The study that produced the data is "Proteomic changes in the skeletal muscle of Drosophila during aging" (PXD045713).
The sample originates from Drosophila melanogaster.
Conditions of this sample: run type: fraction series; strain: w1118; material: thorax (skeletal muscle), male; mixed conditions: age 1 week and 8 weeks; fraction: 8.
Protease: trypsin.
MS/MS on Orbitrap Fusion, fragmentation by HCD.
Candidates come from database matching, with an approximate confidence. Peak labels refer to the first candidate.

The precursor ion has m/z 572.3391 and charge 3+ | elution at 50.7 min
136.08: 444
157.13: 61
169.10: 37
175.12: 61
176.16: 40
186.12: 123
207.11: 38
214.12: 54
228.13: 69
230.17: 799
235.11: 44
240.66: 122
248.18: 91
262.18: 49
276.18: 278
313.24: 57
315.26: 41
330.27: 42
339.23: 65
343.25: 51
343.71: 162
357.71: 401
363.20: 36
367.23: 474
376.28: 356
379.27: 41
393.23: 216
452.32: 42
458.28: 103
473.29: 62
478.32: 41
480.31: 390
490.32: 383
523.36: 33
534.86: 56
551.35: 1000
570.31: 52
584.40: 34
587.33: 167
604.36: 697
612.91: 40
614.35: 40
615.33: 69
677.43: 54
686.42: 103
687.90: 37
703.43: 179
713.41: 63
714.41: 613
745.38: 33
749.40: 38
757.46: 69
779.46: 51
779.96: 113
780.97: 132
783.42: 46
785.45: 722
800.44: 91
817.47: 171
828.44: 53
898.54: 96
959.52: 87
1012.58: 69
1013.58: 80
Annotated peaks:
* 376.28 = y1
* 490.32 = y2
* 604.36 = y3
* 703.43 = y4
* 817.47 = y5
* 367.23 = b1
* 480.31 = b2
* 240.66 = b2 2+
* 551.35 = b3
* 276.18 = b3 2+
* 714.41 = b4
* 357.71 = b4 2+
* 785.45 = b5
* 393.23 = b5 2+
* 898.54 = b6
* 1012.58 = b7
* 473.29 = y2-NH3
* 587.33 = y3-NH3
* 800.44 = y5-NH3
* 339.23 = a1
* 452.32 = a2
* 523.36 = a3
* 686.42 = a4
* 757.46 = a5
* 186.12 = internal NV-CO
* 207.11 = internal AY-CO
* 214.12 = internal NV
* 228.13 = internal IN
* 235.11 = internal AY
* 136.08 = Imm-Y
* 230.17 = tag ion
* 1013.58 = b7 13C
Proposed peptide: [TMT6plex]-HLAYAINVNNK[TMT6plex]
Estimated confidence: 99%
PTMs: a TMT 6/10/11-plex tag on the N-terminus and a TMT 6/10/11-plex tag on K11 | Theoretical neutral mass: 1713.9932 Da | Matched intensity: 82% | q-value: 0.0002 | Source protein: Enhancer of mRNA-decapping protein 4 homolog (Ge-1, Q9VKK1)